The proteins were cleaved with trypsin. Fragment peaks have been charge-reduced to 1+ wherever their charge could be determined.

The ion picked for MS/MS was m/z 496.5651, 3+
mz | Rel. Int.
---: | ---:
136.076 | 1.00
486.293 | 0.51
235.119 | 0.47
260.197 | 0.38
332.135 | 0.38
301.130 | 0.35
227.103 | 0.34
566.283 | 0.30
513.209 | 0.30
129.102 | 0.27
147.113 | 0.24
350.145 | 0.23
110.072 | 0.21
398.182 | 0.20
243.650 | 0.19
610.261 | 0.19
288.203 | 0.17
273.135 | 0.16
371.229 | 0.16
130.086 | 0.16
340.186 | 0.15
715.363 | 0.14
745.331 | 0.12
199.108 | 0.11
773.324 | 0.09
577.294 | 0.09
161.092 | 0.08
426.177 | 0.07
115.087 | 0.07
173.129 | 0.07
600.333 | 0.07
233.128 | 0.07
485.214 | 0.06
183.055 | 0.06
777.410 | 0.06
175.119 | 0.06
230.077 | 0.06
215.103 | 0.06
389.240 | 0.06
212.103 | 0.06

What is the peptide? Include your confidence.
* DPHYPYDNPELK - 0.99

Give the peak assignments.
110.072  imm. H
129.102  y1-H2O
130.086  y1-NH3
136.076  imm. Y
147.113  y1
199.108  internal PE-CO
212.103  internal NP
227.103  internal PE
230.077  internal DN
235.119  internal PH
243.650  y4^2
260.197  y2
273.135  internal HY-CO
301.130  internal HY
332.135  b3-H2O
340.186  internal PEL
350.145  b3
371.229  y3-H2O
389.240  y3
398.182  internal PHY
485.214  a4
486.293  y4
513.209  b4
600.333  y5
610.261  b5
715.363  y6
745.331  a6
773.324  b6

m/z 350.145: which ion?
mz=350.145; ion=b3; description=the first 3 residues (DPH), charge 1+

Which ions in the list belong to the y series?
y1, y2, y3, y4, y5 and y6.

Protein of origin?
NADH dehydrogenase [ubiquinone] 1 beta subcomplex subunit 8, mitochondrial (LOC118262902, A0A2H1W0K5, Spodoptera frugiperda), residues 86 to 97 (not unique: other genes encoding it, 1).

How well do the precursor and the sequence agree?
Theory gives m/z 496.5649; the error is then +0.4 ppm.